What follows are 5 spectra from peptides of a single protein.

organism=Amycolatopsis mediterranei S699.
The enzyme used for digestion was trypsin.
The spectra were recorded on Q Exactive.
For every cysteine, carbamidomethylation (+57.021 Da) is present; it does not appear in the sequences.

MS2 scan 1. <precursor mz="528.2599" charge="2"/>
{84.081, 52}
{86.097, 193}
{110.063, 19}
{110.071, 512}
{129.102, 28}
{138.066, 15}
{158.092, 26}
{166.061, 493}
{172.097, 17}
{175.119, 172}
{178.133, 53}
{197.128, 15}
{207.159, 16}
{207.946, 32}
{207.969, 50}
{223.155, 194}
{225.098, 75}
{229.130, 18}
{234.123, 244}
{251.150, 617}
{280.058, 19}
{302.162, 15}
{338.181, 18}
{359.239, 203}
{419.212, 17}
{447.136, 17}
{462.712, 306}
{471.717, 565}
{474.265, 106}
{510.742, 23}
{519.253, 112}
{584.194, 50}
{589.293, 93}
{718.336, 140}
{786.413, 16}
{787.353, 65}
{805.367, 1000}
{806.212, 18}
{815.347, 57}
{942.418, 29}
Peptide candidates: {"IHSEDDLAR": "99%"}
Matched peaks:
86.097 → imm(L/I)
110.071 → imm(H)
158.092 → y1-NH3
175.119 → y1
223.155 → a2
225.098 → int. HS
229.130 → y2-NH3
251.150 → b2
338.181 → b3
359.239 → y3
447.136 → int. SEDD
462.712 → y8-H2O(2+)
471.717 → y8(2+)
474.265 → y4
519.253 → prec-H2O(2+)
589.293 → y5
718.336 → y6
787.353 → y7-H2O
805.367 → y7
942.418 → y8

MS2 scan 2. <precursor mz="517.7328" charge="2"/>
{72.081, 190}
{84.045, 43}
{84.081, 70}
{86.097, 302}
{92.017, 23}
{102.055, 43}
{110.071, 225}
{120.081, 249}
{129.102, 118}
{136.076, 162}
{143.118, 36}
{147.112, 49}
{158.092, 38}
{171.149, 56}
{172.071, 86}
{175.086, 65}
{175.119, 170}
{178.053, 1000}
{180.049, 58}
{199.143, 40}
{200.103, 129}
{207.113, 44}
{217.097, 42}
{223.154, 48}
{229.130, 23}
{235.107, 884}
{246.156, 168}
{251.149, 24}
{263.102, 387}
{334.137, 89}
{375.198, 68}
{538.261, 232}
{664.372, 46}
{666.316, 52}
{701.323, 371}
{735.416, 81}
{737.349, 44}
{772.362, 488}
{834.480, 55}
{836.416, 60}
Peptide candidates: {"DFAYYEAR": "99%"}
Matched peaks:
84.045 → imm(E-H2O)
102.055 → imm(E)
120.081 → imm(F)
136.076 → imm(Y)
158.092 → y1-NH3
175.119 → y1
229.130 → y2-NH3
235.107 → a2
246.156 → y2
263.102 → b2
334.137 → b3
375.198 → y3
538.261 → y4
701.323 → y5
772.362 → y6

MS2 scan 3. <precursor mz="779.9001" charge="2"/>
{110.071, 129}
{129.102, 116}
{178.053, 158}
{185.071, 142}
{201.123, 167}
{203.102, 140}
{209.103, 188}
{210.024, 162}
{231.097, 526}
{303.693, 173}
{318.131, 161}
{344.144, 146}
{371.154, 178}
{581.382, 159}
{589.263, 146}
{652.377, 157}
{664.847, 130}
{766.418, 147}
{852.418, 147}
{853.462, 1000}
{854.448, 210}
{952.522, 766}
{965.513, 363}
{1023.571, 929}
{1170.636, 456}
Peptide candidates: {"TESAFAVSNGHIGLR": "99%"}
Matched peaks:
110.071 → imm(H)
203.102 → a2
231.097 → b2
318.131 → b3
371.154 → b4-H2O
589.263 → b6-H2O
652.377 → y6
664.847 → y13(2+)
766.418 → y7
853.462 → y8
952.522 → y9
1023.571 → y10
1170.636 → y11

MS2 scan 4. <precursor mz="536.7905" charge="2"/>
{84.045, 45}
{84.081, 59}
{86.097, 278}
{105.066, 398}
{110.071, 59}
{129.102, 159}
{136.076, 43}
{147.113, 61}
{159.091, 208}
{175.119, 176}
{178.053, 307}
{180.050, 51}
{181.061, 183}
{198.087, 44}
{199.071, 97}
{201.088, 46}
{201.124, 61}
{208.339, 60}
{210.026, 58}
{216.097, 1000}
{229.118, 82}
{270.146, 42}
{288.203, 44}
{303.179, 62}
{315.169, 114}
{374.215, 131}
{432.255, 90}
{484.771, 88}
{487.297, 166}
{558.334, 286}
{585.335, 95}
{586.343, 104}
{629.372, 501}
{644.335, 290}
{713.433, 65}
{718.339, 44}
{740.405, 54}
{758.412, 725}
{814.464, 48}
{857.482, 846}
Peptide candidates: {"SQVEAALAGAR": "99%"}
Matched peaks:
84.045 → imm(E-H2O)
86.097 → imm(L/I)
175.119 → y1
198.087 → b2-H2O
199.071 → b2-NH3
201.088 → int. EA
201.124 → int. VE-CO
216.097 → b2
229.118 → int. VE
303.179 → y3
315.169 → b3
374.215 → y4
487.297 → y5
558.334 → y6
629.372 → y7
740.405 → y8-H2O
758.412 → y8
857.482 → y9

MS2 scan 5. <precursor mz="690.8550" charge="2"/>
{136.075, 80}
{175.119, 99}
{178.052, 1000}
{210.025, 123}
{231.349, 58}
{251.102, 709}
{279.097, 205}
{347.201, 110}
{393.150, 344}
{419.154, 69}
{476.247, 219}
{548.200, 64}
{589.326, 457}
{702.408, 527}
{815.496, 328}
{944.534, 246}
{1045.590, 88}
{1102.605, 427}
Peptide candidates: {"DYGTELLLETAR": "99%"}
Matched peaks:
136.075 → imm(Y)
175.119 → y1
251.102 → a2
279.097 → b2
347.201 → y3
419.154 → b4-H2O
476.247 → y4
548.200 → b5-H2O
589.326 → y5
702.408 → y6
815.496 → y7
944.534 → y8
1045.590 → y9
1102.605 → y10

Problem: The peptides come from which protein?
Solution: Glycosyl hydrolase (RAM_15145, A0A9R0NVP6).

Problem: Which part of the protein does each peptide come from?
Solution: TESAFAVSNGHIGLR (27-41), IHSEDDLAR (238-246), SQVEAALAGAR (280-290), DYGTELLLETAR (453-464), DFAYYEAR (615-622).

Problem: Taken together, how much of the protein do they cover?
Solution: Covered: 55 of 799 residues = 7%.